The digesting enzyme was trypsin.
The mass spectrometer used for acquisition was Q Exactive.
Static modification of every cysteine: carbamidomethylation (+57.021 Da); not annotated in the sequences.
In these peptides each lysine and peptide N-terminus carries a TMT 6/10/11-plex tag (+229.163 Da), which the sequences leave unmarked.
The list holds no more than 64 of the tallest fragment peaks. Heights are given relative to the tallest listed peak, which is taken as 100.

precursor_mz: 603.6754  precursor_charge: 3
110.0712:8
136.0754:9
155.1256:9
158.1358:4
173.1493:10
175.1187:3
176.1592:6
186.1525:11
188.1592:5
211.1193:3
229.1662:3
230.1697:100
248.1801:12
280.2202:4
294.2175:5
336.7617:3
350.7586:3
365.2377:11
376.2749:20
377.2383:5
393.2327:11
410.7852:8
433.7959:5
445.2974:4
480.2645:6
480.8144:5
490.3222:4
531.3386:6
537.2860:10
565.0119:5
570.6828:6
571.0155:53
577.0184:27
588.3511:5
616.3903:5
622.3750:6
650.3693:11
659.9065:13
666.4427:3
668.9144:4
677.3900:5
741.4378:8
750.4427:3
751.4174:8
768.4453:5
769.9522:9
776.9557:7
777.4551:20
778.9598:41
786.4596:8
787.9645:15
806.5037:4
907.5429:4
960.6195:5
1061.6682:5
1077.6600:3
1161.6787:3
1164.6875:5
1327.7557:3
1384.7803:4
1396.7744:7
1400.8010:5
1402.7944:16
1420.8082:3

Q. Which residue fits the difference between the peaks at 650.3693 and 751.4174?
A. Subtraction gives 101.0481, which matches the residue mass of threonine (T) (101.0477).

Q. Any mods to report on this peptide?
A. Yes, this peptide carries phosphorylation on S7.

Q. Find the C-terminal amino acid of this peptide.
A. Lysine, written K.

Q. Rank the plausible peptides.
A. YSGLTAS(ph)SKK
P(correct): 0.98
Next best: none

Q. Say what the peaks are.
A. 136.0754 is Y immonium, 230.1697 is tag ion, 365.2377 is a1, 376.2749 is y1, 393.2327 is b1, 410.7852 is y3²⁺, 445.2974 is y4-H3PO4²⁺, 480.2645 is b2, 480.8144 is y5-H3PO4²⁺, 531.3386 is y6-H3PO4²⁺, 537.2860 is b3, 571.0155 is parent-H3PO4³⁺, 616.3903 is y8-H3PO4²⁺, 622.3750 is a4, 650.3693 is b4, 659.9065 is y9-H3PO4²⁺, 751.4174 is b5, 960.6195 is y5-H3PO4, 1061.6682 is y6-H3PO4

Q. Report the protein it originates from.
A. Uncharacterized protein KIAA1143 (KIAA1143, Q96AT1), residues 109 to 118.

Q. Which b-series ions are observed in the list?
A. b1, b2, b3, b4 and b5.

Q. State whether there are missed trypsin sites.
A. 1 left uncut: after K9.

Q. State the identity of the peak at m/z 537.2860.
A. The peak at m/z 537.2860 is assigned to b3, which represents the first 3 residues (YSG), charge 1+.